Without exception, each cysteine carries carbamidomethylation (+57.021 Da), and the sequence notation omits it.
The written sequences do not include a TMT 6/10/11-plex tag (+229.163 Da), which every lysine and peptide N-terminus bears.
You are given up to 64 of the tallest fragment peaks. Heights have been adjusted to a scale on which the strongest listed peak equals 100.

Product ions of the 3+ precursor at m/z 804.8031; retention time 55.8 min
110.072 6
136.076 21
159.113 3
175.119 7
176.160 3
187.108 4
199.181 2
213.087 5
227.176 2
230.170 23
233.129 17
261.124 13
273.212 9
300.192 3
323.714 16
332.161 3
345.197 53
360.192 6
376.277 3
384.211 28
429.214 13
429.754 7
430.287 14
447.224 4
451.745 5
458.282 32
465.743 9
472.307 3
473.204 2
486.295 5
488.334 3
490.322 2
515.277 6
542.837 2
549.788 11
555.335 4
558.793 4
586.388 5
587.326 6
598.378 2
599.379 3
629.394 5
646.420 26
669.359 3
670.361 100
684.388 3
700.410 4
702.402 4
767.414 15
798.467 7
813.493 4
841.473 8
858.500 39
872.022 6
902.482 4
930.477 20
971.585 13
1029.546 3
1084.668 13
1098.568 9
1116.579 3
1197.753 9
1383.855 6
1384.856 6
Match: DLPDPYVSVLLLPDKNR [very high, 99%]
Bond coverage: 14 of 16; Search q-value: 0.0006; Source protein: Extended synaptotagmin-1 (Esyt1, Q3U7R1); Protein positions: 992-1008; Species: Mus musculus
Annotation:
136.076	imm(Y)
159.113	VS-CO internal
175.119	y1
187.108	VS internal
199.181	LL-CO internal
213.087	PD internal
227.176	LL internal
230.170	tag ion
233.129	PY-CO internal
261.124	PY internal
300.192	SVL internal
323.714	y3^2+
345.197	b1
360.192	PYV internal
429.754	y5^2+
430.287	a2
447.224	PYVS internal
458.282	b2
472.307	KN internal
473.204	PDPY internal
486.295	y6^2+
542.837	y7^2+
555.335	b3
599.379	y8^2+
629.394	y3-NH3
646.420	y3
670.361	b4
684.388	PDKN internal
767.414	b5
841.473	y5-NH3
858.500	y5
872.022	y13^2+
902.482	a6
930.477	b6
971.585	y6
1029.546	b7
1084.668	y7
1098.568	b8-H2O
1116.579	b8
1197.753	y8
1383.855	y10
1384.856	y10 isotope

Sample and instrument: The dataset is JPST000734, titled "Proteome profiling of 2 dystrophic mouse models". The biological source of the sample is Mus musculus. Recorded for this sample: strain: C57BL/6 background; material: tibialis anterior muscle; health: mixed: healthy and Duchenne muscular dystrophy models; time: 80 weeks of age; multiplexed genotypes: wild type, mdx, mdx52 (3 mice each); fraction: IEF fraction 34. Proteins were cut into peptides with trypsin. MS2 spectra: HCD, acquired on Q Exactive.